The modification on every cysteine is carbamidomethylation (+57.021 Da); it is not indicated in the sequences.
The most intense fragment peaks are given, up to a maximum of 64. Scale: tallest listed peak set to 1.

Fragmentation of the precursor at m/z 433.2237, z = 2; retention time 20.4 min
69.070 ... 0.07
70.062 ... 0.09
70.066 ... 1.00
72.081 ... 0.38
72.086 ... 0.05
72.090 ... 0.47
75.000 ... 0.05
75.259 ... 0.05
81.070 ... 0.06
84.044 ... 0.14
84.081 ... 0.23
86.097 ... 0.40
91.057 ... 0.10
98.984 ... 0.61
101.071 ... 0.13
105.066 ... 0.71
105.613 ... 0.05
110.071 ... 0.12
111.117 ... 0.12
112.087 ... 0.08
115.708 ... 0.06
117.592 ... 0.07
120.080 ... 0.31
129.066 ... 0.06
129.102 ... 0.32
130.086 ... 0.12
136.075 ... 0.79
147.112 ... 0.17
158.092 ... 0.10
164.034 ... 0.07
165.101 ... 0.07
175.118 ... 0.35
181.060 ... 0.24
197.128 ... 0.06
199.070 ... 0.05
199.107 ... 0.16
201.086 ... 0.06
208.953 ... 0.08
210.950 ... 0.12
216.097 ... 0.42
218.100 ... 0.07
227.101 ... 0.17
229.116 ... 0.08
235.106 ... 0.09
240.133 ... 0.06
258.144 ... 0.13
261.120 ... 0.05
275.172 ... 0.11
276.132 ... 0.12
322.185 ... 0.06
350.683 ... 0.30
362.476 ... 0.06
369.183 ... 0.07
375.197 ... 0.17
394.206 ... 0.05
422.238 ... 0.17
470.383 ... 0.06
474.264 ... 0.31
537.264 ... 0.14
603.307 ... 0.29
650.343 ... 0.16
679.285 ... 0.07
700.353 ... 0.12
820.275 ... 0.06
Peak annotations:
147.11 → y1
275.17 → y2
422.24 → y3
537.26 → y4
650.34 → y5
216.10 → b2
129.10 → y1-H2O
130.09 → y1-NH3
258.14 → y2-NH3
199.07 → b2-NH3
84.04 → imm(Q-NH3)
84.08 → imm(K-NH3)
86.10 → imm(L/I)
101.07 → imm(Q)
120.08 → imm(F)
Peptide matches:
1. SQIDFQK	99%
Modified residues: none
Formula: C38H60N10O13
Calculated monoisotopic mass: 864.4341 Da
Precursor mass error: -1.5 ppm
Protein's organism: Nitrospira moscoviensis

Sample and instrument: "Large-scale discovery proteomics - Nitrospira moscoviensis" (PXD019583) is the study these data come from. Sample source (organism): Nitrospira moscoviensis. Experimental condition: run type: fraction series; strain: M-1; genome: NZ_CP011801.1; material: cells; medium: NOB mineral salts medium with nitrite; setting: membrane bioreactor, steady state; extract: soluble protein fraction, high pH reversed-phase fractionated; fraction: high pH fraction 8. Peptides were generated by digestion with trypsin. Acquired on Q Exactive.